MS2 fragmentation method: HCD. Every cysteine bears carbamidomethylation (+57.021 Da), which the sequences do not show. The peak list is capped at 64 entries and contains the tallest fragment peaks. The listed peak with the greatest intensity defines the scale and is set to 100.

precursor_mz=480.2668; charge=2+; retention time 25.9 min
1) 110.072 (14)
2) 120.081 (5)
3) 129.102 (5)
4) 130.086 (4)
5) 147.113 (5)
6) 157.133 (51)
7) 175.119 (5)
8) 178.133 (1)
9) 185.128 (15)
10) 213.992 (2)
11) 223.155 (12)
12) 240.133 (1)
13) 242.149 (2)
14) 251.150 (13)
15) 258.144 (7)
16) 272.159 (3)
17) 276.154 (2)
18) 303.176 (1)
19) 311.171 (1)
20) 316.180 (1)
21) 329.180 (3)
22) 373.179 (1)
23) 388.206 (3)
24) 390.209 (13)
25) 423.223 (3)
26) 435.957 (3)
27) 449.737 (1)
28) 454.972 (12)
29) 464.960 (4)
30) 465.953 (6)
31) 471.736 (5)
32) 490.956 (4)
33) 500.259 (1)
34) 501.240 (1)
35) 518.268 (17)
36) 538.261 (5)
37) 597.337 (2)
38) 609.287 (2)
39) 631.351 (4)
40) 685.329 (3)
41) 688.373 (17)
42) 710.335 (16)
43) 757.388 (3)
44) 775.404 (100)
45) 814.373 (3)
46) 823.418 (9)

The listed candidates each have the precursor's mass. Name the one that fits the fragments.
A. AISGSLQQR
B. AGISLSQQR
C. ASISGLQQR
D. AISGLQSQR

D, which is AISGLQSQR. The number of matched b and y ions is 10 for A, 7 for B, 4 for C and 12 for D.

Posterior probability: 99%
Fragment matches:
157.133 a2
175.119 y1
185.128 b2
240.133 internal ISG-H2O
242.149 internal LQ
258.144 internal ISG
272.159 b3
303.176 y2
311.171 b4-H2O
316.180 y5++
329.180 b4
373.179 y3-NH3
388.206 y7++
390.209 y3
500.259 y4-H2O
501.240 y4-NH3
518.268 y4
631.351 y5
688.373 y6
757.388 y7-H2O
775.404 y7